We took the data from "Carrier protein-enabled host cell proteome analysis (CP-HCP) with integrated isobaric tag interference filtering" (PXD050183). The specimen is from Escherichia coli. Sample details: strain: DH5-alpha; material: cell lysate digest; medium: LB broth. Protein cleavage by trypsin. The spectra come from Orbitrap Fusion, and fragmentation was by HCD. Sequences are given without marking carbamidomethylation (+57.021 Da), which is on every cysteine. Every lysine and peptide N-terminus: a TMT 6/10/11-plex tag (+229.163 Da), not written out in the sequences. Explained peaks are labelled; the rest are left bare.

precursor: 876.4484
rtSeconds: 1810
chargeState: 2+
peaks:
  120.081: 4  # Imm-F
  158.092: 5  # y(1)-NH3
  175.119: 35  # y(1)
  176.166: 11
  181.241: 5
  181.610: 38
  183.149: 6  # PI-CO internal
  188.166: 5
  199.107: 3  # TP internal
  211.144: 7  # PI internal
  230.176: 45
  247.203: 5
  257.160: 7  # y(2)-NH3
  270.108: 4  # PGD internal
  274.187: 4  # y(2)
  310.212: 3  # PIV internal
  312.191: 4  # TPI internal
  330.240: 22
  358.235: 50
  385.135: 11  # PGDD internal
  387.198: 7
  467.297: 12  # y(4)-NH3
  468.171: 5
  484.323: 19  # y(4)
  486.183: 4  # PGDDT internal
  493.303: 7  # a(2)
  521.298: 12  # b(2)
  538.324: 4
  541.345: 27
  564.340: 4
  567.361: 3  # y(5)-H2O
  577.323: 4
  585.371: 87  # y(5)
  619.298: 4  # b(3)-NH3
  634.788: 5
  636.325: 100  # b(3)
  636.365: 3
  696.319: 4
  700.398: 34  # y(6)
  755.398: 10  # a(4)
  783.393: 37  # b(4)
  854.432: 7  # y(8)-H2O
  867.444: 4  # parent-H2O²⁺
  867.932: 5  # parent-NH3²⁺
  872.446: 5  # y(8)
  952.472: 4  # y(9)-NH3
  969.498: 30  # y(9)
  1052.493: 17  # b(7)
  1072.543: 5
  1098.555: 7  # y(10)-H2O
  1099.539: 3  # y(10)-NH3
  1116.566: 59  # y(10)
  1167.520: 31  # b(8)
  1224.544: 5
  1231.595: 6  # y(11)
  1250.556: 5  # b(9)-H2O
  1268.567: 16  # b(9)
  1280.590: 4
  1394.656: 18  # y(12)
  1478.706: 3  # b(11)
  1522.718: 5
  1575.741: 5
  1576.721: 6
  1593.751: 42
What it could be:
1. QYDFPGDDTPIVR (high)
Mods: only the fixed ones | Theoretical neutral mass: 1750.8729 Da | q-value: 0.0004 | Source protein: Elongation factor Tu (tufA, P0A6N3) | Protein positions: 160-172 | Species: Escherichia coli | Neutral mass: 1750.882 Da | Order not shown by the fragments: G6-D7, P10-I11